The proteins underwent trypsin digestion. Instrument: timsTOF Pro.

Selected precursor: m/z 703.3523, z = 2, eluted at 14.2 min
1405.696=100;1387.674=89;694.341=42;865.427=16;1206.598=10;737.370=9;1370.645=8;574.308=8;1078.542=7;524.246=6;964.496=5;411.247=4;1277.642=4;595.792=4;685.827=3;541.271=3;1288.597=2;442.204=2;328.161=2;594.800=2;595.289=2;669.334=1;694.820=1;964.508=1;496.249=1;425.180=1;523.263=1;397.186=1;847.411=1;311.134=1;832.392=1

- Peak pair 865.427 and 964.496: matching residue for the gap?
  gap=99.069; residue=valine (V); residue mass=99.068

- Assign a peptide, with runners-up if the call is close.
  QAQNVQYYHVR
Match probability: 99%

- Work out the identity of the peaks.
  b3-NH3 311.13
b3 328.16
y3 411.25
b4-NH3 425.18
b4 442.20
b5-H2O 523.26
b5-NH3 524.25
b5 541.27
y4 574.31
y9-NH3++ 595.29
b6 669.33
precursor-H2O++ 694.34
y5 737.37
b7 832.39
y6 865.43
y7 964.50
y8 1078.54
y9 1206.60
y10 1277.64
precursor 1405.70

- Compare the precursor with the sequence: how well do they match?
  m/z calculated: 703.3522. Resulting error: +0.1 ppm.

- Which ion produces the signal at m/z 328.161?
  m/z 328.161 is b3: the first 3 residues (QAQ), charge 1+.

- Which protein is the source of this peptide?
  Peptidoglycan recognition protein 1 (PGLYRP1, Q8SPP7), residues 70 to 80.